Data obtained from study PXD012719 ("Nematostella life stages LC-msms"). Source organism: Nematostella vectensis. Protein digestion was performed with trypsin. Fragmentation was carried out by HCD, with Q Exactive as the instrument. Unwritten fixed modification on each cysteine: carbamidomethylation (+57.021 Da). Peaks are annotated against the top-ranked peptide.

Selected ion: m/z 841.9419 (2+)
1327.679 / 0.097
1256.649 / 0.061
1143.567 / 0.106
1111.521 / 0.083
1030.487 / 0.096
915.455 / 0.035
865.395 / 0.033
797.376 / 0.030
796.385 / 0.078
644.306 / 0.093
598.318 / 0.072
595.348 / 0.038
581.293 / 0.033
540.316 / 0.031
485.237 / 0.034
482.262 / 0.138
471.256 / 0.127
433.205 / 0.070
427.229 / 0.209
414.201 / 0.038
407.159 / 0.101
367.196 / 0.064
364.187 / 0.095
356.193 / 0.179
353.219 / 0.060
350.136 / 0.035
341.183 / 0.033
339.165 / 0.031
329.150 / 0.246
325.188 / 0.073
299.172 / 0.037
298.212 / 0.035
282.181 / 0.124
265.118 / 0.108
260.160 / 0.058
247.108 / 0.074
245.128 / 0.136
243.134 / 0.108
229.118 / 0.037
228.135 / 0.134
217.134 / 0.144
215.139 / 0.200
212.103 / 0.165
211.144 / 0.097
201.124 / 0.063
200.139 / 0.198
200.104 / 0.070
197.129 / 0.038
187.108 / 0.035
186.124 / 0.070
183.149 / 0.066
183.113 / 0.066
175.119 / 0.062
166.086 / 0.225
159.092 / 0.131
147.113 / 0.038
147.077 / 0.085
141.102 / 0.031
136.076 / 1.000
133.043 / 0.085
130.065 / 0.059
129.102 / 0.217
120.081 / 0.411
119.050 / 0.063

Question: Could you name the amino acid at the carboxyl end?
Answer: Tyrosine, written Y.

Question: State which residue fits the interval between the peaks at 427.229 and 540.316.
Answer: The gap amounts to 113.087; the matching residue is leucine or isoleucine (L/I) at residue mass 113.084.

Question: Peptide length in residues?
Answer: The peptide has 15 residues.

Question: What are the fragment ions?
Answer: y3 +GKY (367.196), y5 +NY (644.306), y8 +TAV (915.455), y9 +D (1030.487), y10 +I (1143.567), y11 +I (1256.649), y12 +A (1327.679), b2 +NL (228.135), b3 +Q (356.193), b4 +A (427.229), b5 +I (540.316), y7-NH3 (797.376), b3-NH3 (339.165), a2 (200.139), internal AII (298.212), imm Y (136.076)

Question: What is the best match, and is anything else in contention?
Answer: NLQAIIDTAVNYGKY (99%)

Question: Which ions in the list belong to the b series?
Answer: b2, b3, b4 and b5.

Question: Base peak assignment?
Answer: m/z: 136.076 | Ion: imm Y | Description: the immonium ion of tyrosine

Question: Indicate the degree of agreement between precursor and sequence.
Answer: The m/z should be 841.9410 in theory, so the error is +1.0 ppm.

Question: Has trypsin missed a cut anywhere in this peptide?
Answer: 1 missed: after K14.